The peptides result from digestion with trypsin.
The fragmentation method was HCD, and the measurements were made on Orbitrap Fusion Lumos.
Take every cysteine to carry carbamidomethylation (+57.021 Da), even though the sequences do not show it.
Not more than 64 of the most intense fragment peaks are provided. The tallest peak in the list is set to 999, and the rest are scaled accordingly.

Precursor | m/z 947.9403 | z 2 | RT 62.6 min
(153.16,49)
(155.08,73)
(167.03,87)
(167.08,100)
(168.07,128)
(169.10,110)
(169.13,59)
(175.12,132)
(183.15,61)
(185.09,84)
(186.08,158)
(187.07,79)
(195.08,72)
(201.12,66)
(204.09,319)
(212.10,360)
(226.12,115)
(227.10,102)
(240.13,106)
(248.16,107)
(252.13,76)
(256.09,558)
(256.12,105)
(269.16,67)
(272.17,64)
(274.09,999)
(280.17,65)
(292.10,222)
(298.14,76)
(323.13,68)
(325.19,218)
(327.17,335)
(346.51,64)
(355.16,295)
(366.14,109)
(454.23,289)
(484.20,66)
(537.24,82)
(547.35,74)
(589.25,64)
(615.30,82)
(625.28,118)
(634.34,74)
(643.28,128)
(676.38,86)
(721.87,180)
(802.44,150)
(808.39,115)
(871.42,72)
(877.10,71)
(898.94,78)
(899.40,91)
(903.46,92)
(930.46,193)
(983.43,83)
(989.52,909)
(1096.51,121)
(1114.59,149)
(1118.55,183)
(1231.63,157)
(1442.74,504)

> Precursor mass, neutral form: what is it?
The neutral mass is 1893.866 Da, from (m/z − 1.00728) × 2.

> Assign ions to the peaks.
[(187.07, "b2"), (248.16, "y2"), (256.09, "b3-H3PO4"), (325.19, "int PNL"), (355.16, "b4-H3PO4"), (454.23, "int PNLE"), (547.35, "y5"), (676.38, "y6"), (721.87, "y13++"), (808.39, "b8-H3PO4"), (898.94, "parent-H3PO4++"), (989.52, "y9"), (1118.55, "y10"), (1231.63, "y11"), (1442.74, "y13")]

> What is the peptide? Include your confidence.
#1 ADS[Phospho]VPNLEPSEESLVTK | near certain, 99%